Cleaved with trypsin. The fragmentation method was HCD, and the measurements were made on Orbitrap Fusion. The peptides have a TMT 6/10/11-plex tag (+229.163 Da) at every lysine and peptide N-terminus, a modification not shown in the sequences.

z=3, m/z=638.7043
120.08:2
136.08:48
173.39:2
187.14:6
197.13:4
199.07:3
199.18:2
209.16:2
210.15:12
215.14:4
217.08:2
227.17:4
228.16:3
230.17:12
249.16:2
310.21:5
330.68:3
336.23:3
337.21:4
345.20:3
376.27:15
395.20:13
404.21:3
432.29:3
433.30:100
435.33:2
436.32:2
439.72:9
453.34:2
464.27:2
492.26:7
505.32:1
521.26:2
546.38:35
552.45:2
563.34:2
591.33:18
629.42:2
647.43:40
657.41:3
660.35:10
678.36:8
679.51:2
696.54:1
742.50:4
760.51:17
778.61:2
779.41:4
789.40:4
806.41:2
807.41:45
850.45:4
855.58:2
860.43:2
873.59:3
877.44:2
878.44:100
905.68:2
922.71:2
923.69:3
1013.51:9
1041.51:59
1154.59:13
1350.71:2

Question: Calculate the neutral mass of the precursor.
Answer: 1913.091 Da = 3 × (m/z − 1.00728).

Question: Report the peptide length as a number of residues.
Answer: Peptide length = 13 residues.

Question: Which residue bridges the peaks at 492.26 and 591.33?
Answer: A gap of 99.07 fits valine (V), residue mass 99.07.

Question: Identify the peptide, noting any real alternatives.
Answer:
* DFVSEAYLLTLGK | very strong

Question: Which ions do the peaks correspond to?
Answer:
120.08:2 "Imm-F"
136.08:48 "Imm-Y"
173.39:2 "unassigned"
187.14:6 "int LT-CO"
197.13:4 "int LT-H2O"
199.07:3 "int SE-H2O"
199.18:2 "int LL-CO"
209.16:2 "unassigned"
210.15:12 "unassigned"
215.14:4 "int LT"
217.08:2 "int SE"
227.17:4 "int LL"
228.16:3 "unassigned"
230.17:12 "intact tag"
249.16:2 "unassigned"
310.21:5 "unassigned"
330.68:3 "unassigned"
336.23:3 "unassigned"
337.21:4 "unassigned"
345.20:3 "b1"
376.27:15 "y1"
395.20:13 "unassigned"
404.21:3 "unassigned"
432.29:3 "unassigned"
433.30:100 "y2"
435.33:2 "unassigned"
436.32:2 "unassigned"
439.72:9 "unassigned"
453.34:2 "unassigned"
464.27:2 "a2"
492.26:7 "b2"
505.32:1 "unassigned"
521.26:2 "unassigned"
546.38:35 "y3"
552.45:2 "unassigned"
563.34:2 "a3"
591.33:18 "b3"
629.42:2 "y4-H2O"
647.43:40 "y4"
657.41:3 "unassigned"
660.35:10 "b4-H2O"
678.36:8 "b4"
679.51:2 "unassigned"
696.54:1 "unassigned"
742.50:4 "y5-H2O"
760.51:17 "y5"
778.61:2 "unassigned"
779.41:4 "a5"
789.40:4 "b5-H2O"
806.41:2 "unassigned"
807.41:45 "b5"
850.45:4 "a6"
855.58:2 "y6-H2O"
860.43:2 "b6-H2O"
873.59:3 "y6"
877.44:2 "unassigned"
878.44:100 "b6"
905.68:2 "unassigned"
922.71:2 "unassigned"
923.69:3 "unassigned"
1013.51:9 "a7"
1041.51:59 "b7"
1154.59:13 "b8"
1350.71:2 "b10-H2O"

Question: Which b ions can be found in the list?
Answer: b1, b2, b3, b4, b5, b6, b7 and b8.